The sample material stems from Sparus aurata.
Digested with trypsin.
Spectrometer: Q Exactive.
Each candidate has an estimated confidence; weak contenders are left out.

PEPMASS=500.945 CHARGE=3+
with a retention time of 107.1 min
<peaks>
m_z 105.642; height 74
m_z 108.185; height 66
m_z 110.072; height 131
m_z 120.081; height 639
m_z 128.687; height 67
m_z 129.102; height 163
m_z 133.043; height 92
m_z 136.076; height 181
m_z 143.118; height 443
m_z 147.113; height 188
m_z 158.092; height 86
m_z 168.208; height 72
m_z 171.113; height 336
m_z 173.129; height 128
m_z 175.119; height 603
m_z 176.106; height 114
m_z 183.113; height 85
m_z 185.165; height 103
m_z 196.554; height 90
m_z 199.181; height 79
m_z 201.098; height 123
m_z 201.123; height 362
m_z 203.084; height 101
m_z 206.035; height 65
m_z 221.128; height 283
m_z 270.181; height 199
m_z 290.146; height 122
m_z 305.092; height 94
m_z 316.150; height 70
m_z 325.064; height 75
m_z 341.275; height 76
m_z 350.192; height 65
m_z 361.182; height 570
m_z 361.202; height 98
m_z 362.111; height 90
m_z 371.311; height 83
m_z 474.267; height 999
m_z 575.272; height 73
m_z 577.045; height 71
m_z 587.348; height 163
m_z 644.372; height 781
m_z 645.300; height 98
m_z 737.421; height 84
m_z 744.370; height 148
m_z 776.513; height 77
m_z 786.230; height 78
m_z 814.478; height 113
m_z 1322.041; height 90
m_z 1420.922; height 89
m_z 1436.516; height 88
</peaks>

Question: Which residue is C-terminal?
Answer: R (arginine).

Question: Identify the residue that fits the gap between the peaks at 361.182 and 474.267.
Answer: A gap of 113.085 fits leucine or isoleucine (L/I), residue mass 113.084.

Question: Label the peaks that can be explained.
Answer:
175.119 → y1 +R
290.146 → y2 +D
361.182 → y3 +A
474.267 → y4 +L
587.348 → y5 +L
644.372 → y6 +G
814.478 → y8 +GL
171.113 → b2 +VA
270.181 → b3 +V
744.370 → b8
158.092 → y1-NH3
143.118 → a2
305.092 → int. C(+57.02)GS
362.111 → int. C(+57.02)GSG
133.043 → Imm-C(cam)

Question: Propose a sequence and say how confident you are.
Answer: VAVIC(+57.02)GSGLGLLADR
Match probability: 99%

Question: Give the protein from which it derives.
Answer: Purine nucleoside phosphorylase (pnp4b, A0A671UJG9), residues 28 to 42.